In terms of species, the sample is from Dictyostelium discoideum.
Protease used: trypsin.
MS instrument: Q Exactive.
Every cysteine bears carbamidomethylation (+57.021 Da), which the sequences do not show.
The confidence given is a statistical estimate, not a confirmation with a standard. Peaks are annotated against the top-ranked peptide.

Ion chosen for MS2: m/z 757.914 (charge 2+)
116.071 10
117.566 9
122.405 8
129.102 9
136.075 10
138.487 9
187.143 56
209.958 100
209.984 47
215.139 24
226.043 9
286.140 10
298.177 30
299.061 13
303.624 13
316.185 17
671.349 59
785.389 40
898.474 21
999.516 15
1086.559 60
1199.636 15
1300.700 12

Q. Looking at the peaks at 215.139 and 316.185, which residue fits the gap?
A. The spacing of 101.046 matches threonine (T), whose residue mass is 101.048.

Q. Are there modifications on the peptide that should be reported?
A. Negative.

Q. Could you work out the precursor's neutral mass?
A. 1513.813 Da, which is the difference m/z − 1.00728 multiplied by 2.

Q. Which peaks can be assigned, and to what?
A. y7 = 671.349; y8 +N = 785.389; y9 +L = 898.474; y10 +T = 999.516; y11 +S = 1086.559; y12 +I = 1199.636; y13 +T = 1300.700; b2 +TI = 215.139; b3 +T = 316.185; b3-H2O = 298.177; a2 = 187.143

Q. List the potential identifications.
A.
#1 TITISTLNPSGTGPR | 99%